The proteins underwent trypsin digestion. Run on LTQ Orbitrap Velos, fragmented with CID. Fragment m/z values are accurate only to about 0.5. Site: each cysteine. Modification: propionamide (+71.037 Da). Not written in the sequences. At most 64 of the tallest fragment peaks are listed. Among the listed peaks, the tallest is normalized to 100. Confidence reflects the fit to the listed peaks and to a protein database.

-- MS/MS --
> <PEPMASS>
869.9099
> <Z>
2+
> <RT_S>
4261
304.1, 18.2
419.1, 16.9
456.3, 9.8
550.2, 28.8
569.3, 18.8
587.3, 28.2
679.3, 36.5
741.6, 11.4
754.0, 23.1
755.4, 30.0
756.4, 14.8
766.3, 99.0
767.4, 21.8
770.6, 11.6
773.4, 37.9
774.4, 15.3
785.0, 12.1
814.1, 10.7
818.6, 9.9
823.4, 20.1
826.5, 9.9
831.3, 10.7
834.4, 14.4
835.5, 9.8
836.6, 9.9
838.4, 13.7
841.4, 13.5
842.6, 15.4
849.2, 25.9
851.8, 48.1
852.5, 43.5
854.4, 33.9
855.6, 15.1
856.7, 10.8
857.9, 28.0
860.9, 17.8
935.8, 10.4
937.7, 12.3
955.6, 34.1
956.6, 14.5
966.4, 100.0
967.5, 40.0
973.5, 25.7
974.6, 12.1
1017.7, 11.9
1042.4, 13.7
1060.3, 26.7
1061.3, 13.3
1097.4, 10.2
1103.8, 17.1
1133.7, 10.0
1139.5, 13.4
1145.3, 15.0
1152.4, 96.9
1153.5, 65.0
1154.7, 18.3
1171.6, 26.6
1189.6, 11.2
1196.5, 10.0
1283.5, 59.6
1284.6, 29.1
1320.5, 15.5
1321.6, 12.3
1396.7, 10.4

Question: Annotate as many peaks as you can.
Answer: 304.1 y2, 419.1 y3, 550.2 y4, 679.3 y5, 766.3 y6, 966.4 y8, 1152.4 y9, 1283.5 y10, 1396.7 y11, 785.0 y13(2+), 456.3 b5, 587.3 b6, 773.4 b7, 973.5 b9, 1189.6 b11, 1320.5 b12, 569.3 b6-H2O, 755.4 b7-H2O, 854.4 b8-H2O, 955.6 b9-H2O, 1171.6 b11-H2O, 860.9 parent-H2O(2+), 756.4 b7-H2O isotope, 767.4 y6 isotope, 774.4 b7 isotope, 855.6 b8-H2O isotope, 956.6 b9-H2O isotope, 967.5 y8 isotope, 974.6 b9 isotope, 1153.5 y9 isotope, 1284.6 y10 isotope, 1321.6 b12 isotope

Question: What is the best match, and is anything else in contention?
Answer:
1. VATALMWVTSEMDER 99%

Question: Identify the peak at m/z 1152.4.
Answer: You are looking at y9 at m/z 1152.4, which corresponds to the last 9 residues (WVTSEMDER), charge 1+.

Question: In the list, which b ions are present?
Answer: b5, b6, b7, b9, b11 and b12.